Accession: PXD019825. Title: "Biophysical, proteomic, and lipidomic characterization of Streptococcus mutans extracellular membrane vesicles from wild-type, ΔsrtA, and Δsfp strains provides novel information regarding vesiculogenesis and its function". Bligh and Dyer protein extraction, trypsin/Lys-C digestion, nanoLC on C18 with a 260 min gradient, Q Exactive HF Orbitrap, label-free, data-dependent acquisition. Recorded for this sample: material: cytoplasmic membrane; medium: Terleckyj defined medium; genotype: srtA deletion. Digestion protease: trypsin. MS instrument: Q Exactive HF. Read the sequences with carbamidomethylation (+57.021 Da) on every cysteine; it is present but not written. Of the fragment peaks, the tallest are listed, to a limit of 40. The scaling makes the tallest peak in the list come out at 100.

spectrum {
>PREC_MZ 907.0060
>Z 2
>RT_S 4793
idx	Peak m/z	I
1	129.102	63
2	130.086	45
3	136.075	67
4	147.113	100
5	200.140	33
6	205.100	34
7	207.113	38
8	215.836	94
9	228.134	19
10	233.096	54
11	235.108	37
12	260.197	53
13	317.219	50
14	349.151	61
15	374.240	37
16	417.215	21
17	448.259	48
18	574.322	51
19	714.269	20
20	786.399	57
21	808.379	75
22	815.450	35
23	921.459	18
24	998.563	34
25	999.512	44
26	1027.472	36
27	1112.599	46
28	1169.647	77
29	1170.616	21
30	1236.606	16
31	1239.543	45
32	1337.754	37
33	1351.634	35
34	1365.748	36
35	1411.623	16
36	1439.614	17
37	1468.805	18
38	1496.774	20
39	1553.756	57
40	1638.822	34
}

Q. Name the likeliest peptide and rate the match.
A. TMIAIREPSLGPVMGIK, probability 99%

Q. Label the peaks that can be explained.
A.
y1-H2O 129.102
y1-NH3 130.086
y1 147.113
a2 205.100
b2 233.096
y2 260.197
y3 317.219
b4 417.215
y4 448.259
b7 815.450
y10 998.563
b9 999.512
b10 1112.599
b11 1169.647
a13 1337.754
b13 1365.748
a14 1468.805
b14 1496.774

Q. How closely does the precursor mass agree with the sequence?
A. A theoretical m/z of 907.0074 puts the error at -1.5 ppm.